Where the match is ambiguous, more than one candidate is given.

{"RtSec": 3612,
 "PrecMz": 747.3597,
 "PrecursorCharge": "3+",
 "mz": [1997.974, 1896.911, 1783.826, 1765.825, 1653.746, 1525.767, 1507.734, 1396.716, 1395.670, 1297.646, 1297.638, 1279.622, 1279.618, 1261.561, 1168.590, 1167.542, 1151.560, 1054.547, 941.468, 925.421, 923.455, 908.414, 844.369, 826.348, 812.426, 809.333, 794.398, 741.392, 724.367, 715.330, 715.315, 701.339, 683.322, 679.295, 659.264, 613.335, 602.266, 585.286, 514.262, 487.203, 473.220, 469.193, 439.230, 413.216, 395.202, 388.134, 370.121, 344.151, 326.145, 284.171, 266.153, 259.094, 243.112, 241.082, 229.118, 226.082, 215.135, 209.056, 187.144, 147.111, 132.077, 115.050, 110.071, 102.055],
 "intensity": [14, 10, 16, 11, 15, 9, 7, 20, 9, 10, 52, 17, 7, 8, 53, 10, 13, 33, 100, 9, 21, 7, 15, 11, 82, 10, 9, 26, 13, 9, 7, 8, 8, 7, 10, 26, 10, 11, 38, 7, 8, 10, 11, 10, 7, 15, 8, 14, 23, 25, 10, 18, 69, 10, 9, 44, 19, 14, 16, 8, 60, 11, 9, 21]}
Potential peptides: {"NQTLEEEVENLEAQVTEHK": "secure, 99%"}
Precursor mass error: -1.4 ppm
Intensity explained: 75%
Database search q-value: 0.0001
Measured neutral mass: 2239.057 Da
Order not shown by the fragments: N1-Q2
Ion assignments:
imm. E	102.055
imm. H	110.071
y_1+	147.111
b_2-NH3+	226.082
int. EV	229.118
int. EE-H2O	241.082
b_2+	243.112
int. EE	259.094
y_2+	284.171
b_3-H2O+	326.145
b_3+	344.151
int. EEE	388.134
y_3-H2O+	395.202
y_3+	413.216
b_4-H2O+	439.230
int. EEEV	487.203
y_4+	514.262
y_5+	613.335
b_6+	715.330
y_6-NH3+	724.367
y_6+	741.392
y_7+	812.426
b_7-H2O+	826.348
b_7+	844.369
y_8-H2O+	923.455
b_8-H2O+	925.421
y_8+	941.468
y_9+	1054.547
y_10-NH3+	1151.560
y_10+	1168.590
y_11-H2O+	1279.622
y_11+	1297.638
y_12+	1396.716
y_13-H2O+	1507.734
y_13+	1525.767
y_15-H2O+	1765.825
y_15+	1783.826
y_16+	1896.911
y_17+	1997.974

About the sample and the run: Digested with trypsin.